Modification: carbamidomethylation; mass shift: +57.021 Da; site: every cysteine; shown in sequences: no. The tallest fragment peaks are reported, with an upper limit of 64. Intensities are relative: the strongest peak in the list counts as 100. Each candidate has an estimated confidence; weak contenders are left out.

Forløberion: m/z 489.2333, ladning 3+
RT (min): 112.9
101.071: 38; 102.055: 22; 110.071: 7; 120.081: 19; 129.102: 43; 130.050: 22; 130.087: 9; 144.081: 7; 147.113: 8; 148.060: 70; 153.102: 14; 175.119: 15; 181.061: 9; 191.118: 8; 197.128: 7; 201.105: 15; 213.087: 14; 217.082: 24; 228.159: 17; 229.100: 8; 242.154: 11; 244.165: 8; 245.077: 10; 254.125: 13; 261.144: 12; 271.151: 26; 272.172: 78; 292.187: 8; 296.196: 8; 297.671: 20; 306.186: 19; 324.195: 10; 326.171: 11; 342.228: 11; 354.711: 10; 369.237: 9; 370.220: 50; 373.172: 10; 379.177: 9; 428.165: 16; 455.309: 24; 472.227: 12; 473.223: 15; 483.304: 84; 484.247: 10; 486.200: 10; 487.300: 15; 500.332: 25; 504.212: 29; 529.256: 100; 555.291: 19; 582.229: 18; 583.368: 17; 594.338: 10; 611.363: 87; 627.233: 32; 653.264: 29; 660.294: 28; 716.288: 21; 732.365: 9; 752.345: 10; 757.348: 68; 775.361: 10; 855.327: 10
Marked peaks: 529.26: y5-H3PO4, 611.36: b5, 483.30: b4, 272.17: y2, 757.35: y7-H3PO4, 370.22: b3, 101.07: Q immonium, 627.23: y5, 660.29: y6-H3PO4, 271.15: b2, 455.31: a4, 297.67: b5-NH3++, 306.19: b5++, 583.37: a5, 428.17: y7++, 175.12: y1, 201.11: internal-PM-CO, 254.13: b2-NH3, 342.23: a3, 242.15: b4++, 594.34: b5-NH3, 354.71: b6++, 855.33: y7, 379.18: y7-H3PO4++, 229.10: internal-PM
Peptide candidates:
#1 NRVIQPMGMS(+79.97)PR (confidence 99%)
Mods: phosphorylation on S10; Cleavages seen: 8 of 11; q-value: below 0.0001; Observed mass: 1464.678 Da

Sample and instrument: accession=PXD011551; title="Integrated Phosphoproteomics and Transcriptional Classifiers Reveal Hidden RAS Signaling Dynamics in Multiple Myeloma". Derived from Homo sapiens. Experimental condition: health: multiple myeloma; strain: MM.1S; extract: phosphopeptide enrichment (Fe3+-IMAC). Proteolytic enzyme: trypsin. Instrument used: Q Exactive Plus. Fragmentation used: HCD.